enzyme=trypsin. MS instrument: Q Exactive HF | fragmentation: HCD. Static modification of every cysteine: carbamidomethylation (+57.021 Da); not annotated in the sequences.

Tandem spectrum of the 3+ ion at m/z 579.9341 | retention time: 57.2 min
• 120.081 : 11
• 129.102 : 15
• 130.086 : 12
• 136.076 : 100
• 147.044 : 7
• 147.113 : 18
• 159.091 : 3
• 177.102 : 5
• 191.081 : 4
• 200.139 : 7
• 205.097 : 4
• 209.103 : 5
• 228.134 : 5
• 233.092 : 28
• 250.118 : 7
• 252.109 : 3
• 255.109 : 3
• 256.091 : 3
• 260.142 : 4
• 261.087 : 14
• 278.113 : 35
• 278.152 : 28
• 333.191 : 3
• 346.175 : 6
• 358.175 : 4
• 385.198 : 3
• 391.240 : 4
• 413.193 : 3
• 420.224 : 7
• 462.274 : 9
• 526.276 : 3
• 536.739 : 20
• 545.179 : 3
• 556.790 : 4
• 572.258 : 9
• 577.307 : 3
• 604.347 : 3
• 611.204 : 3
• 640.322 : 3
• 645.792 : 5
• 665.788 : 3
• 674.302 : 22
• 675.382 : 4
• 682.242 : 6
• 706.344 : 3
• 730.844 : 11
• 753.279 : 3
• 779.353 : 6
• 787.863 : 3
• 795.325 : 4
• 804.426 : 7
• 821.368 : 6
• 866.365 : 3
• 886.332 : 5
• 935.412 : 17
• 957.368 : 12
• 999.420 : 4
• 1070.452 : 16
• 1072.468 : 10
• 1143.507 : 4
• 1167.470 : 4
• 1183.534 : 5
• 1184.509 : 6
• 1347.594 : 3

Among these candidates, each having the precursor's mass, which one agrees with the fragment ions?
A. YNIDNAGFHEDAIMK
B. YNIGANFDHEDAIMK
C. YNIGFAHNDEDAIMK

Candidate C. Matched b and y ions stand at 11 for A, 12 for B and 17 for C.

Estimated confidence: 99%
Ions assigned: [(120.081, "immonium F"), (129.102, "y1-H2O+"), (130.086, "y1-NH3+"), (136.076, "immonium Y"), (147.113, "y1+"), (177.102, "internal-GF-CO"), (200.139, "internal-NI-CO"), (205.097, "internal-GF"), (209.103, "internal-AH"), (228.134, "internal-NI"), (250.118, "a2+"), (252.109, "internal-HN"), (260.142, "y2-H2O+"), (261.087, "b2-NH3+"), (278.113, "b2+"), (278.152, "y2+"), (391.240, "y3+"), (413.193, "internal-GFAH"), (462.274, "y4+"), (536.739, "y9++"), (572.258, "y10++"), (645.792, "y11++"), (665.788, "y12-NH3++"), (674.302, "y12++"), (706.344, "y6+"), (730.844, "y13++"), (779.353, "y14-NH3++"), (787.863, "y14++"), (821.368, "y7+"), (935.412, "y8+"), (1072.468, "y9+"), (1143.507, "y10+"), (1347.594, "y12+")]